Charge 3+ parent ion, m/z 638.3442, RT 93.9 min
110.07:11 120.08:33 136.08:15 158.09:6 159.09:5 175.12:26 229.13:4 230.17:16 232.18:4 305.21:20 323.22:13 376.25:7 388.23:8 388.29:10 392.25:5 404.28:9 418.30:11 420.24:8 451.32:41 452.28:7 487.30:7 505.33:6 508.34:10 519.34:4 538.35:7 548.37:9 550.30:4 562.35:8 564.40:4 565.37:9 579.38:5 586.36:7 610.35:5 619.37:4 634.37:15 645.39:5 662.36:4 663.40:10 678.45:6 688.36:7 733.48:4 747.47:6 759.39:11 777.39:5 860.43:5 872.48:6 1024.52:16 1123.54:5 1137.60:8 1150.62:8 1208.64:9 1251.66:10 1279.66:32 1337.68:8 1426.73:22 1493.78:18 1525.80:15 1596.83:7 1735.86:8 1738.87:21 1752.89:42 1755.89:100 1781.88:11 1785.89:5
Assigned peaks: 120.08 imm. F, 1279.66 b8, 175.12 y1, 1426.73 b9, 305.21 whole tag, 1493.78 y13, 1024.52 y9, 1525.80 b10, 634.37 y6, 759.39 b4-NH3, 1251.66 a8, 1208.64 y11, 1150.62 b7, 1137.60 y10, 1337.68 y12, 388.23 y4, 420.24 b1, 487.30 y5, 1596.83 b11, 688.36 b3-NH3, 158.09 y1-NH3, 872.48 b5-NH3, 860.43 y8-NH3, 392.25 a1, 229.13 y2-NH3
Candidate: (+304.21)-DREALFNEFVAAAR (confidence 99%)
Modifications: a TMTpro tag on the N-terminus | Calculated monoisotopic mass: 1912.0128 Da | Explained intensity: 41% | Backbone bonds with an ion: 11 of 13 | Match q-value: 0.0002 | Protein match: Transcription elongation regulator 1 (Tcerg1, Q8CGF7) | Residues the ladder does not order: F6-N7

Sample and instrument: The material is from Mus musculus. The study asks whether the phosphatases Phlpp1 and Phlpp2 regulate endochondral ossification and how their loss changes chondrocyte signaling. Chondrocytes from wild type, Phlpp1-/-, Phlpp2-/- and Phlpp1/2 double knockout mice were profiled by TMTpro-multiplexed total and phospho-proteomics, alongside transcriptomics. Experimental condition: material: chondrocytes; extract: total protein (unenriched); fraction: 01. Digestion enzyme: trypsin. Analysis was carried out on Orbitrap Fusion Lumos.